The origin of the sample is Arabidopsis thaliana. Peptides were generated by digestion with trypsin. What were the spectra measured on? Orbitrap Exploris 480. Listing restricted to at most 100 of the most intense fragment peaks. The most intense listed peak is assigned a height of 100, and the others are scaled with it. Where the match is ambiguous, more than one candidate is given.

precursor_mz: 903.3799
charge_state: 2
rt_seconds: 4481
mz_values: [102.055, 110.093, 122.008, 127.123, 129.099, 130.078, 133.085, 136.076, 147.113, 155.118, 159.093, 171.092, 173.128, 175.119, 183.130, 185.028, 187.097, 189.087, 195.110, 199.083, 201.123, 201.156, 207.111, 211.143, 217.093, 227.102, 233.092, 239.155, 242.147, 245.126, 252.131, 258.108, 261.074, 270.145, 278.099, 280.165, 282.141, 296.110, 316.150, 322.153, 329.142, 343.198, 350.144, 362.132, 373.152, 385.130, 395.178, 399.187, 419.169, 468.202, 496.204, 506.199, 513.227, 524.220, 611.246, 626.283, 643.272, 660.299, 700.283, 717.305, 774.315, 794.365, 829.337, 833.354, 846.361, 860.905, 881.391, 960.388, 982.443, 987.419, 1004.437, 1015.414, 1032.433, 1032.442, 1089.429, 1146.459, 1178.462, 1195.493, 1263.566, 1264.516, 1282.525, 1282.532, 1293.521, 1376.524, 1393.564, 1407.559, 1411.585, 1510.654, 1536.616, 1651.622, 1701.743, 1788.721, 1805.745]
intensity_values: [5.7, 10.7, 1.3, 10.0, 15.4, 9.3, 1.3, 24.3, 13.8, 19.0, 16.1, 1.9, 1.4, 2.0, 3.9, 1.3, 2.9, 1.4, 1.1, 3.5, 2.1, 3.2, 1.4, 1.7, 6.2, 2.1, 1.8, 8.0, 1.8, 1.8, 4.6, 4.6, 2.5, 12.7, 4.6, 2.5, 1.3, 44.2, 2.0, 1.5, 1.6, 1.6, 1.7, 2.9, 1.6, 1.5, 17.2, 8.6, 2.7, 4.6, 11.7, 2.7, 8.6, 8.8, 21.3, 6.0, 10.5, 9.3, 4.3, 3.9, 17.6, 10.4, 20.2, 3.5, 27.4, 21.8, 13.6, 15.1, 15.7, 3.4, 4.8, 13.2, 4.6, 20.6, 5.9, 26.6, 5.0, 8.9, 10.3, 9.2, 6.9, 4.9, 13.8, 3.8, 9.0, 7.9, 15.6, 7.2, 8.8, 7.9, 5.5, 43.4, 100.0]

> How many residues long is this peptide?
Residue count: 14.

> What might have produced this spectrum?
(+26)-KDENFGEWYSEVC(mmts)K
Reliability: fairly high, 90%

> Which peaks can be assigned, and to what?
  102.055 immonium E
  127.123 a1
  136.076 immonium Y
  147.113 y1
  155.118 b1
  159.093 immonium W
  242.147 a2
  252.131 b2-H2O
  270.145 b2
  278.099 y2-H2O
  296.110 y2
  316.150 internal-SEV
  373.152 internal-GEW
  395.178 y3
  399.187 b3
  496.204 b4-NH3
  513.227 b4
  524.220 y4
  611.246 y5
  643.272 b5-NH3
  660.299 b5
  700.283 b6-NH3
  774.315 y6
  829.337 b7-NH3
  846.361 b7
  960.388 y7
  1015.414 b8-NH3
  1032.442 b8
  1089.429 y8
  1146.459 y9
  1178.462 b9-NH3
  1195.493 b9
  1264.516 b10-H2O
  1282.532 b10
  1293.521 y10
  1393.564 b11-H2O
  1407.559 y11
  1411.585 b11
  1510.654 b12
  1536.616 y12
  1651.622 y13
  1805.745 p